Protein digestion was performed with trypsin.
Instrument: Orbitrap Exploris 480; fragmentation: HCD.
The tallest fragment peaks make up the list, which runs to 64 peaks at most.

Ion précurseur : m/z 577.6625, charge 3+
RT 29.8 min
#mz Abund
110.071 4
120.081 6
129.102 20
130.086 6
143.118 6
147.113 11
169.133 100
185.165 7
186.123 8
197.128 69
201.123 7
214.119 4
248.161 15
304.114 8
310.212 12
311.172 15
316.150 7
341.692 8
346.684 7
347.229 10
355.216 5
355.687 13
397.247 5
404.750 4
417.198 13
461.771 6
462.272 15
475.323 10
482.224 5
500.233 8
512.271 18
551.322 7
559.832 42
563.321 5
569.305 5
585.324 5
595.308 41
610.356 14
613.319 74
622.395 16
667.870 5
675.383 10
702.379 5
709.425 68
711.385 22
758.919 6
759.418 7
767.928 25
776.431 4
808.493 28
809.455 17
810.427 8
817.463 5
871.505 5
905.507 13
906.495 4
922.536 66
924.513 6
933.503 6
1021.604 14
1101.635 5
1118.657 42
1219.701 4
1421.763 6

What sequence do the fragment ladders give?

The precursor sits at m/z 577.6625 with charge 3+, so the neutral mass is 1729.966 Da.

y series (read from the C-terminus; start 19.018, water plus a proton):
y1 147.113: +128.095 = K
y2 248.161: +101.048 = T
y3 347.229: +99.068 = V
y4 475.323: +128.094 = K
y5 622.395: +147.072 = F
y6 709.425: +87.030 = S
y7 808.493: +99.068 = V
y8 922.536: +114.043 = N
y9 1021.604: +99.068 = V
y10 1118.657: +97.053 = P
y11 1219.701: +101.044 = T
y13 1421.763: +202.062 = a gap that may be A + M, or C + V, or D + S (this step gives no order)
Subtracting the last y ion from MH+: 309.21 = a gap, left open

Reading the b ions from the N-terminus, with a proton (1.007) as the start:
b2 197.128: +196.121 = a gap that may be P + V (this step gives no order)
b3 310.212: +113.084 = L/I
b4 397.247: +87.035 = S
b5 512.271: +115.024 = D
b6 613.319: +101.048 = T

These steps get as far as <196.121>LSDTPVNVSFKVTK, leaving the gaps open. Any L could be I.

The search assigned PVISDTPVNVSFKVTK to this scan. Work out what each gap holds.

196.121: PV, 196.121 by calculation
The peptide's calculated mass is 1729.961 Da.

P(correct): 0.99
Fragment matches: 120.081 (Imm-F), 129.102 (y1-H2O), 130.086 (y1-NH3), 147.113 (y1), 169.133 (a2), 186.123 (int VN-CO), 197.128 (b2), 201.123 (int IS), 214.119 (int VN), 248.161 (y2), 304.114 (int SDT), 310.212 (b3), 311.172 (int PVN), 316.150 (int ISD), 347.229 (y3), 355.216 (y6++), 397.247 (b4), 404.750 (y7++), 417.198 (int ISDT), 461.771 (y8++), 462.272 (int VSFK), 475.323 (y4), 512.271 (b5), 551.322 (y10-NH3++), 559.832 (y10++), 585.324 (a6), 595.308 (b6-H2O), 610.356 (y11++), 613.319 (b6), 622.395 (y5), 667.870 (y12++), 702.379 (y13-H2O++), 709.425 (y6), 711.385 (y13++), 758.919 (y14-H2O++), 759.418 (y14-NH3++), 767.928 (y14++), 808.493 (y7), 817.463 (y15++), 905.507 (y8-NH3), 922.536 (y8), 1021.604 (y9), 1101.635 (y10-NH3), 1118.657 (y10), 1219.701 (y11), 1421.763 (y13)